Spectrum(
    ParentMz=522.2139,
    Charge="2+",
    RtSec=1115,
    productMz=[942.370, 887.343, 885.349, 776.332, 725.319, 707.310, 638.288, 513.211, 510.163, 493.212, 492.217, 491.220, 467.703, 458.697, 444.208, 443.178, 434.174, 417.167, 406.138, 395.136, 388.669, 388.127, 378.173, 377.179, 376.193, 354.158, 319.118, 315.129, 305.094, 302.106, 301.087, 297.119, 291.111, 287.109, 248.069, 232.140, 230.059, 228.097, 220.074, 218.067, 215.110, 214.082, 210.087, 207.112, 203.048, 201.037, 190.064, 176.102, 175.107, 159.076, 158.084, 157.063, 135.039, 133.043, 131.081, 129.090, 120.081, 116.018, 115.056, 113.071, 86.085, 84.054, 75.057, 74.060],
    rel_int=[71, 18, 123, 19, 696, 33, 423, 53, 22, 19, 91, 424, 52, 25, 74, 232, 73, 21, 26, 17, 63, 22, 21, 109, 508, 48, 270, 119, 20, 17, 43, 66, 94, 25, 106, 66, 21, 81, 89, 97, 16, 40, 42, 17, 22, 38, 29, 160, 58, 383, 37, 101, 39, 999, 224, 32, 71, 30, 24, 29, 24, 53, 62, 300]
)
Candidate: TGC(cam)SFDGSGR
Estimated confidence: 99%
Intensity explained: 71% | Backbone bonds with an ion: 7 of 9
Marked peaks:
  74.060 a1+
  120.081 immonium F
  131.081 a2+
  133.043 immonium C(cam)
  159.076 b2+
  220.074 internal C(cam)S-CO
  230.059 internal C(cam)S-H2O
  232.140 y2+
  248.069 internal C(cam)S
  291.111 a3+
  354.158 y7-H2O++
  376.193 y4+
  388.127 b4-H2O+
  395.136 internal C(cam)SF
  406.138 b4+
  434.174 y8-H2O++
  443.178 y8++
  491.220 y5+
  510.163 internal C(cam)SFD
  513.211 prec-H2O++
  638.288 y6+
  707.310 y7-H2O+
  725.319 y7+
  885.349 y8+
  942.370 y9+

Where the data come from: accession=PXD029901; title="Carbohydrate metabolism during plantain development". Species sampled: Musa AAB Group. Experimental condition: material: fruit pulp; extract: phenol extraction, ammonium acetate precipitation, tryptic digest. The protein sample was treated with trypsin for digestion. Spectra from Q Exactive.